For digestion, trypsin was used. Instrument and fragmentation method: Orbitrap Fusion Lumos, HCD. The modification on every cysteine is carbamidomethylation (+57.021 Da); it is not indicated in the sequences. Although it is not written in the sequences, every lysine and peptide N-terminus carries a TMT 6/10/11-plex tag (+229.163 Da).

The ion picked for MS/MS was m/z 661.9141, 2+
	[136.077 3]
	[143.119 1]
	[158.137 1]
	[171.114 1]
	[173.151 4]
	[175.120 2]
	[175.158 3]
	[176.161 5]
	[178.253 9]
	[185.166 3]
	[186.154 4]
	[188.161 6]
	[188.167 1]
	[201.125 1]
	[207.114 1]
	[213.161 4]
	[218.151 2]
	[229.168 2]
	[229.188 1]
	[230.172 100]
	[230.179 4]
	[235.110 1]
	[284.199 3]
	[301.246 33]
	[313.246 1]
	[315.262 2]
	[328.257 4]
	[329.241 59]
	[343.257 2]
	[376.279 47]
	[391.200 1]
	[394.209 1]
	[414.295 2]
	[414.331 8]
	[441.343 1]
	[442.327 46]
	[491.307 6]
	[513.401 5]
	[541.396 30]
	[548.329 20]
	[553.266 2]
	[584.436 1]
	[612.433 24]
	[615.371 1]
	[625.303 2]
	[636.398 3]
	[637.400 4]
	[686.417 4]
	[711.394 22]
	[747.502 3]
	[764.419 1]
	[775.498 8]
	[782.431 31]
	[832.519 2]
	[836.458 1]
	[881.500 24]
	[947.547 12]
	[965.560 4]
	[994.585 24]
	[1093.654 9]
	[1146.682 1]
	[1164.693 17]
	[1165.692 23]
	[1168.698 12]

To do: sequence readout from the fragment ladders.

Neutral mass 1321.814 Da (precursor m/z 661.9141, 2+).

y ladder as read from the C-terminus, with water plus a proton (19.018) as the base:
y1 376.279: +357.261 = K(+229.16)
y2 491.307: +115.028 = D
y3 548.329: +57.022 = G
y4 711.394: +163.065 = Y
y5 782.431: +71.037 = A
y6 881.500: +99.069 = V
y7 994.585: +113.085 = L/I
Taking the last y ion from MH+ leaves 328.24 = V with the terminal +229.16

Here is the b series, read from the N-terminus and starting from a proton (1.007):
b1 329.241: +328.234 = V with the terminal +229.16
b2 442.327: +113.086 = L/I
b3 541.396: +99.069 = V
b4 612.433: +71.037 = A
b5 775.498: +163.065 = Y
b6 832.519: +57.021 = G
b7 947.547: +115.028 = D
End of the b ladder to MH+ - H2O: 357.26 = K(+229.16)

With a calculated mass of 1321.801 Da, VIVAYGDK is the matched peptide. Caveat: nothing in these steps tells L from I.

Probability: 99%
Labelled peaks:
- 136.077: imm. Y
- 143.119: internal-VA-28
- 171.114: internal-VA
- 185.166: internal-IV-28
- 207.114: internal-AY-28
- 213.161: internal-IV
- 230.172: intact tag
- 235.110: internal-AY
- 284.199: internal-IVA
- 301.246: a_1
- 329.241: b_1
- 376.279: y_1
- 391.200: internal-VAYG
- 414.331: a_2
- 442.327: b_2
- 491.307: y_2
- 513.401: a_3
- 541.396: b_3
- 548.329: y_3
- 584.436: a_4
- 612.433: b_4
- 711.394: y_4
- 747.502: a_5
- 764.419: y_5-18
- 775.498: b_5
- 782.431: y_5
- 832.519: b_6
- 881.500: y_6
- 947.547: b_7
- 994.585: y_7